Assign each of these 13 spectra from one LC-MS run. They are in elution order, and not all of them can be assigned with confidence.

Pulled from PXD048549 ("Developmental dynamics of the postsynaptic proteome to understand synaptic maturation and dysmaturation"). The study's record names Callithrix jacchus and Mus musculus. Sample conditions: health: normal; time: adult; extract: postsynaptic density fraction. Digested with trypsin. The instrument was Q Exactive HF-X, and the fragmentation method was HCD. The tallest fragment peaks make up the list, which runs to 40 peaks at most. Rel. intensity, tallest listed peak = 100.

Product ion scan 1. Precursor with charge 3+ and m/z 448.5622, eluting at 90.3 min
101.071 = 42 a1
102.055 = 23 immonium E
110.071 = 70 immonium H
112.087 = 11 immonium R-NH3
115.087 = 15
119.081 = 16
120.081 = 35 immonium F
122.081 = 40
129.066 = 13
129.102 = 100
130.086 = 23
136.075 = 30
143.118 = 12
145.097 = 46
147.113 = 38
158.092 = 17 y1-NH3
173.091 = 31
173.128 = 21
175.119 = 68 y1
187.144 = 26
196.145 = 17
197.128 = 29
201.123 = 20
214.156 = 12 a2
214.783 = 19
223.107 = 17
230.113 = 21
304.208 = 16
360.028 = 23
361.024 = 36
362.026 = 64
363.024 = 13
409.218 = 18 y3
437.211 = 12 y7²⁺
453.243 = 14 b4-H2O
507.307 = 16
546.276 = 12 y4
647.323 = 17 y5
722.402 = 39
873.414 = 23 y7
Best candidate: QLTQPETHFSR
Estimated confidence: confident, 99%
Theoretical neutral mass: 1342.6630 Da
Mass error: +1.3 ppm
Order taken from the database: Q1-Q4, P5-E6, F9-S10

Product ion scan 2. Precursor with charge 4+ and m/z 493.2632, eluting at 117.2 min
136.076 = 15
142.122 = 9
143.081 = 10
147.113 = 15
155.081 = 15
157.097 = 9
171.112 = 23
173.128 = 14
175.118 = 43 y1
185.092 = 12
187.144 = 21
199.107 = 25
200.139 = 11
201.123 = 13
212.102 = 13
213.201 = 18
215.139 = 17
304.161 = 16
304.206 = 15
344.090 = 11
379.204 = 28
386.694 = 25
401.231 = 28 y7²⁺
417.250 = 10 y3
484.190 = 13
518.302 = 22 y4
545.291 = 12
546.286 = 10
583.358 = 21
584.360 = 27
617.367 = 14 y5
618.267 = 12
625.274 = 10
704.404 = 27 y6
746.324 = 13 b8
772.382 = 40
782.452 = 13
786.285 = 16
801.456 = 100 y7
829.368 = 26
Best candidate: GASGTKEDPNLVPSVTNKR
Estimated confidence: fairly confident, 90%
Theoretical neutral mass: 1969.0229 Da
Mass error: +0.4 ppm
Order taken from the database: G1-D8, P9-V12, N17-K18

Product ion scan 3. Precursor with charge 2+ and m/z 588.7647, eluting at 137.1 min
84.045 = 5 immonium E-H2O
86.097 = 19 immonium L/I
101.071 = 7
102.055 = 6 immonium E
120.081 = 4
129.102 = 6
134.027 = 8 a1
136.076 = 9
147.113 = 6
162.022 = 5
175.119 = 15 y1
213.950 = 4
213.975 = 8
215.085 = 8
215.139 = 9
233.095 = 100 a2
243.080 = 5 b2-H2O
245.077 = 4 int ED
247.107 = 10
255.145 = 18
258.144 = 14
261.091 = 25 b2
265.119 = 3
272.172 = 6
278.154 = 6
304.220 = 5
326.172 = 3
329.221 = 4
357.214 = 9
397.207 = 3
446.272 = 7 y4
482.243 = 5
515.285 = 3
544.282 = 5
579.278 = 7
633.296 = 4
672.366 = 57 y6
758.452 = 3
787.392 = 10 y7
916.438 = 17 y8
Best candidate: C[Carboxymethyl]VEDPETGLR
Estimated confidence: confident, 99%
Theoretical neutral mass: 1175.5129 Da
Mass error: +1.7 ppm
Order taken from the database: C1-V2, P5-E6, T7-L9

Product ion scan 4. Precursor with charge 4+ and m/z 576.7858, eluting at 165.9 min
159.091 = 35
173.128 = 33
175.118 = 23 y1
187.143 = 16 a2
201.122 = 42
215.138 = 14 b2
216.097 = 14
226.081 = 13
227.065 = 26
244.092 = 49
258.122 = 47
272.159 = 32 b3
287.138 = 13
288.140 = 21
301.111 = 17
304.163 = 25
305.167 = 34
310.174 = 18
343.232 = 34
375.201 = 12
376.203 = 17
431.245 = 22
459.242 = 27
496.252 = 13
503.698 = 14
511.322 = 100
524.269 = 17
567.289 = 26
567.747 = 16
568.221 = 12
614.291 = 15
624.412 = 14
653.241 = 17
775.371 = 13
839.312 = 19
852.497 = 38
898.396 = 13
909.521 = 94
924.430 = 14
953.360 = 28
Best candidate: LTGIKHELQANC[Carboxymethyl]YEEVKDR
Estimated confidence: tentative, 60%
Looks chimeric with: DQGPMIPAPVK (2+), giving b2 244.092, y3 343.232, y5 511.322, y6 624.412, y8 852.497, y9 909.521

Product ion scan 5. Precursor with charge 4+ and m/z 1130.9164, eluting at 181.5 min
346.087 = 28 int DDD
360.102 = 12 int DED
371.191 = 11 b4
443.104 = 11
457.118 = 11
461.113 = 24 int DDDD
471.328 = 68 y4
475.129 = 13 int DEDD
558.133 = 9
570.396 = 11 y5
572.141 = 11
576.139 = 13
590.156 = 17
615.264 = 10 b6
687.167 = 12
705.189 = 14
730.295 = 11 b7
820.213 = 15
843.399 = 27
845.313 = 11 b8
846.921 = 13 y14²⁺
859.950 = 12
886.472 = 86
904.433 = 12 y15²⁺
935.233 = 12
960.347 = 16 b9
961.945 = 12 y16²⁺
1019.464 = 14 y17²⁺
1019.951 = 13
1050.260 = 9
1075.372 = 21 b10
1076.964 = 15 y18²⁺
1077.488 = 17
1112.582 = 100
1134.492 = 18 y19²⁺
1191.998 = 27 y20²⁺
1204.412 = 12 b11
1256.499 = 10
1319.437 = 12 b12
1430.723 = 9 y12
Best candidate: LAADEDDDDDEDDDDDDDEDDDDDDFDDEETEEKVPVKK
Estimated confidence: confident, 99%
Theoretical neutral mass: 4519.6234 Da
Mass error: +2.9 ppm
Order taken from the database: L1-D4, E5-D6, D13-E19, F26-D27, D28-K34, P36-K39

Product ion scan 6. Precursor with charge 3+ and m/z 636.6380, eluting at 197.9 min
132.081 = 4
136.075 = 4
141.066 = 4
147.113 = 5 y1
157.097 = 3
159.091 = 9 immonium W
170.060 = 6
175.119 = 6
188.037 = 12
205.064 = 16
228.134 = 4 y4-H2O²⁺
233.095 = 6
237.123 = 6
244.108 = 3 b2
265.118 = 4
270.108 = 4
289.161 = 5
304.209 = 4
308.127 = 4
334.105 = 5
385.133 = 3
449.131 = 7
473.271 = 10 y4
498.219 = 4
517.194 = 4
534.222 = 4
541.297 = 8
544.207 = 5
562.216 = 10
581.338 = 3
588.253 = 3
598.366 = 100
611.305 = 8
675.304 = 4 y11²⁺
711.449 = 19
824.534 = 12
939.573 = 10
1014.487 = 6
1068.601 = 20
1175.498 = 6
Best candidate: WGTLTDC[Carboxymethyl]VVMRDPQTK
Estimated confidence: fairly confident, 90%
Theoretical neutral mass: 1906.8917 Da
Mass error: +0.2 ppm
Order taken from the database: W1-G2, T3-T5, D6-D12, P13-T15

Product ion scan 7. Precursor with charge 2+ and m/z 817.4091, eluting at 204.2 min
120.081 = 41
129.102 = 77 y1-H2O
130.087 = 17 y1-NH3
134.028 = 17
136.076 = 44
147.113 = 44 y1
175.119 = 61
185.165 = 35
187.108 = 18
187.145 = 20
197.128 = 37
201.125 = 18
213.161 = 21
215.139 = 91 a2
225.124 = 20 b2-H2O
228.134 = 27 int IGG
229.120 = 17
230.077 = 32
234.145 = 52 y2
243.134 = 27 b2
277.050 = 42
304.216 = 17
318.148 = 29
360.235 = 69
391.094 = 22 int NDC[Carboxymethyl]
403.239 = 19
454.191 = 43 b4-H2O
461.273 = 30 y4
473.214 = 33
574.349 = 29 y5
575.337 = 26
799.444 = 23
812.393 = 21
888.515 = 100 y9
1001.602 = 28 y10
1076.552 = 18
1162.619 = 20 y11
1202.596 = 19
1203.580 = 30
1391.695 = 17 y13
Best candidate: EINDC[Carboxymethyl]IGGTVLNISK
Estimated confidence: confident, 99%
Theoretical neutral mass: 1632.8029 Da
Mass error: +0.5 ppm
Order taken from the database: E1-I2, N3-D4, G7-V10, N12-I13

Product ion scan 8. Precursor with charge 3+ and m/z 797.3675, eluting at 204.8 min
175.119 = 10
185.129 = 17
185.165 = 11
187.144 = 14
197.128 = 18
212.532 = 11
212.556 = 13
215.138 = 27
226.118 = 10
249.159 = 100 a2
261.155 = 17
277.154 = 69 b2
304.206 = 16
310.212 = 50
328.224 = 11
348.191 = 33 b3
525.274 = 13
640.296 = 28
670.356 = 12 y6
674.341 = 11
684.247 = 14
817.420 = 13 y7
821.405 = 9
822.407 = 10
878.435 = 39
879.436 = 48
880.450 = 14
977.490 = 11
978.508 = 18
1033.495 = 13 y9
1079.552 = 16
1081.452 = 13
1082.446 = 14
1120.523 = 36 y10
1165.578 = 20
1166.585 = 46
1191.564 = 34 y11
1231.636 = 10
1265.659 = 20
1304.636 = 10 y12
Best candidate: YLALESM[Oxidation]C[Carboxymethyl]TLASSEFSHEAVK
Estimated confidence: fairly confident, 90%
Theoretical neutral mass: 2389.0818 Da
Mass error: -0.5 ppm
Order taken from the database: Y1-L2, L4-T9, S13-E14, S16-K21

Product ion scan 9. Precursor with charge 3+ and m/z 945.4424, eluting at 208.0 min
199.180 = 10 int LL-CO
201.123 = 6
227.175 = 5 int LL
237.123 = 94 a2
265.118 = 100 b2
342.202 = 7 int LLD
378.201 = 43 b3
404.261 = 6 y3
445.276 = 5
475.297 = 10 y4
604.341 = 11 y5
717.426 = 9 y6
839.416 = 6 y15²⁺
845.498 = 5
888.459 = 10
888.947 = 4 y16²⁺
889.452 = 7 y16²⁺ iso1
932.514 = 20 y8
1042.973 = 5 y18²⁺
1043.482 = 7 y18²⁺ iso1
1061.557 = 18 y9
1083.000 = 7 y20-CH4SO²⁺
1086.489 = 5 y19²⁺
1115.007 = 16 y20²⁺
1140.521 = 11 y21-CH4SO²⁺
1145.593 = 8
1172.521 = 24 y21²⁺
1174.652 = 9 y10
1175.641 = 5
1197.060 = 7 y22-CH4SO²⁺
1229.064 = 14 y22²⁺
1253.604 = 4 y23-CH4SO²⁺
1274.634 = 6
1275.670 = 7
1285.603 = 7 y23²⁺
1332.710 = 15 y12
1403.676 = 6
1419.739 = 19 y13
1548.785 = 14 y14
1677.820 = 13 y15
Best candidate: TYLLDGSC[Carboxymethyl]M[Oxidation]VEESGTLESQLEATKR
Estimated confidence: confident, 99%
Theoretical neutral mass: 2833.2998 Da
Mass error: +2.0 ppm
Order taken from the database: T1-Y2, C8-M9, G14-T15, S18-Q19, T23-R25

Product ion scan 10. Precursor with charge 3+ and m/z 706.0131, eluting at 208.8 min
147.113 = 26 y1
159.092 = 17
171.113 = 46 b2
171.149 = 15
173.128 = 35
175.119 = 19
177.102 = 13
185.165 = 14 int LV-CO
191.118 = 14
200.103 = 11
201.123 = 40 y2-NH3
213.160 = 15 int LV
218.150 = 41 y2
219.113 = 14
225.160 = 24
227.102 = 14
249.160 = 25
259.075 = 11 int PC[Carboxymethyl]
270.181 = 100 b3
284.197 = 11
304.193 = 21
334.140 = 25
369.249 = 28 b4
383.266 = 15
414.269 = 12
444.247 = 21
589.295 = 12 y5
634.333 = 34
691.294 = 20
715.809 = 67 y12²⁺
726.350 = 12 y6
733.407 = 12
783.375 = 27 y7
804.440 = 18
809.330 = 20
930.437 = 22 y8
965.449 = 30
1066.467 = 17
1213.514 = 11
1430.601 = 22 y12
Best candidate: GLVVLGFPC[Carboxymethyl]NQFGHQENAK
Estimated confidence: confident, 99%
Theoretical neutral mass: 2115.0208 Da
Mass error: -1.6 ppm
Order taken from the database: G1-L2, L5-F7, P8-Q11, Q15-N17

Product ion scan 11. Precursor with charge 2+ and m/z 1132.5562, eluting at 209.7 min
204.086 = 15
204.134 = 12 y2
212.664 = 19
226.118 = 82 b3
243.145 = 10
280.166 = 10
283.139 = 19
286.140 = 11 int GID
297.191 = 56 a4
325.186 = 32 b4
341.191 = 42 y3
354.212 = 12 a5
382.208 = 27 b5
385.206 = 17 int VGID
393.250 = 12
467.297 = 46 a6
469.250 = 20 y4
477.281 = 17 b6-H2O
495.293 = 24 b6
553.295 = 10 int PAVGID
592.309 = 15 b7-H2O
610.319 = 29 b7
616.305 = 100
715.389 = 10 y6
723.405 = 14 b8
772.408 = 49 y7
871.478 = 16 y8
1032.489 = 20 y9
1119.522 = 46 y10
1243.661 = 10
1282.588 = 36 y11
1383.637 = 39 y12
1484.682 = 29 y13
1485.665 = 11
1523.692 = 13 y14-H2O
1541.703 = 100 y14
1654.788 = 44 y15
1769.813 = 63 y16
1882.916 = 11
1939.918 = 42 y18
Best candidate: GPAVGIDLGTTYSC[Carboxymethyl]VGVFQHGK
Estimated confidence: confident, 99%
Theoretical neutral mass: 2263.0943 Da
Mass error: +1.6 ppm
Order taken from the database: G1-A3, V17-F18, G21-K22

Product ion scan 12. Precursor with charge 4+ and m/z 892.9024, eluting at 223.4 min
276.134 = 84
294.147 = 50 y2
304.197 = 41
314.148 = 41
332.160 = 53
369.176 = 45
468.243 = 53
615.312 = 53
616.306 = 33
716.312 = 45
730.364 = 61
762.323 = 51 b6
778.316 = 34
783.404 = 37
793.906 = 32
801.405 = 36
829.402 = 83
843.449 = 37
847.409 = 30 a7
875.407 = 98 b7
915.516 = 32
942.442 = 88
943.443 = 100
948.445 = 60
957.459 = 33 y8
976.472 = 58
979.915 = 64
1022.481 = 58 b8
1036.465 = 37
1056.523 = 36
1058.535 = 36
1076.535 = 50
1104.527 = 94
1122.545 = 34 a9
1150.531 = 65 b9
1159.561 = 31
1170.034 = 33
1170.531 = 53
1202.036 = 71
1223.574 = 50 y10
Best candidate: FRC[Carboxymethyl]PEALFQPSFLGM[Oxidation]ESC[Carboxymethyl]GIHETTFNSIM[Oxidation]K
Estimated confidence: tentative, 60%

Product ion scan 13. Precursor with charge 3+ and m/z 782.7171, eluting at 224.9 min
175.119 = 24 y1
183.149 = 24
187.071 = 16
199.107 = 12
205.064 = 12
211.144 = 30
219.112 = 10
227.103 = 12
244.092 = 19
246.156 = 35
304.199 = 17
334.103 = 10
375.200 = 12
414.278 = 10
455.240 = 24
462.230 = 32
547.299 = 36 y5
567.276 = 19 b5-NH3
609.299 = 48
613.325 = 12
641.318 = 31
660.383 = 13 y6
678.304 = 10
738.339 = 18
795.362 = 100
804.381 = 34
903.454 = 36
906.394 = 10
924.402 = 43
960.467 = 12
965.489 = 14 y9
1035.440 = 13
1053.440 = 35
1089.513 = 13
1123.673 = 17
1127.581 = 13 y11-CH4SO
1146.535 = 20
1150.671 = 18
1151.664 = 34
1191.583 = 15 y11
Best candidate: QLENVLDDLDPESAM[Oxidation]LPAGFR
Estimated confidence: fairly confident, 90%
Theoretical neutral mass: 2345.1209 Da
Mass error: +3.6 ppm
Order taken from the database: Q1-D10, P11-E12, S13-M15, P17-F20
Looks chimeric with: AFVHWYVGEGM[Oxidation]EEGEFSEAR (3+), giving b2 219.112, y2 246.156, y3 375.200, b4 455.240, y4 462.230, y5 609.299, b5 641.318, y6 738.339, y7 795.362, b6 804.381, b7 903.454, y8 924.402, b9 1089.513, b10 1146.535